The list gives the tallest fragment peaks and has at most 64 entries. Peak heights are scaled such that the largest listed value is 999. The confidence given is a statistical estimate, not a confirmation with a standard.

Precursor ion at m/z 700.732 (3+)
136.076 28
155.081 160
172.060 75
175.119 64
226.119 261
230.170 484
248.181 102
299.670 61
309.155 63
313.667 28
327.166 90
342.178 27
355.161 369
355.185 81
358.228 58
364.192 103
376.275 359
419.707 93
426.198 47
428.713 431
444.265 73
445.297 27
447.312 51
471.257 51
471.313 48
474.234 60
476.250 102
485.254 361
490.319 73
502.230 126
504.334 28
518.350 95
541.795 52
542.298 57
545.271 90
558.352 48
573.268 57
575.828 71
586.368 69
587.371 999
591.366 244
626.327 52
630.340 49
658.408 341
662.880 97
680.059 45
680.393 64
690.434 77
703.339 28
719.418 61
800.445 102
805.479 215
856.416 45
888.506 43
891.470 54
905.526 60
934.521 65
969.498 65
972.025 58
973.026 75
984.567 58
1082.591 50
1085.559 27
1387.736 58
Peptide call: [TMT6plex]-VC[Carbamidomethyl]HTELLLSQVSQK[TMT6plex]
Confidence: 99%
Modified residues: a TMT 6/10/11-plex tag on the N-terminus, carbamidomethylation on C2 and a TMT 6/10/11-plex tag on K14
Matched intensity: 39%
Protein: Hamartin (TSC1, Q92574)
Residues the ladder does not order: V1-H3, S9-Q10
Fragment annotation: 230.170 is whole tag; 428.713 is b5^2; 485.254 is b6^2; 376.275 is y1; 591.366 is y3; 364.192 is b4^2; 476.250 is b6-H2O^2; 419.707 is b5-H2O^2; 355.185 is b4-H2O^2; 690.434 is y4; 444.265 is y6-H2O^2; 969.498 is b6; 905.526 is y6; 542.298 is b7^2 13C; 541.795 is b7^2; 626.327 is b3; 471.257 is b2-H2O; 1082.591 is b7; 856.416 is b5; 888.506 is y6-NH3; 504.334 is y2; 313.667 is b3^2

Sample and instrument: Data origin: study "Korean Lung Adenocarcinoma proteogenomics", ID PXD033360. Origin (species): Homo sapiens. The sample: material: lung tissue; clinical group: never-smoker lung adenocarcinoma without EGFR or ALK alteration; extract: tryptic peptides, high-pH reversed-phase fraction, global proteome; fraction: 13. Peptides were produced with trypsin as the protease. Fragmentation: HCD; instrument: Q Exactive.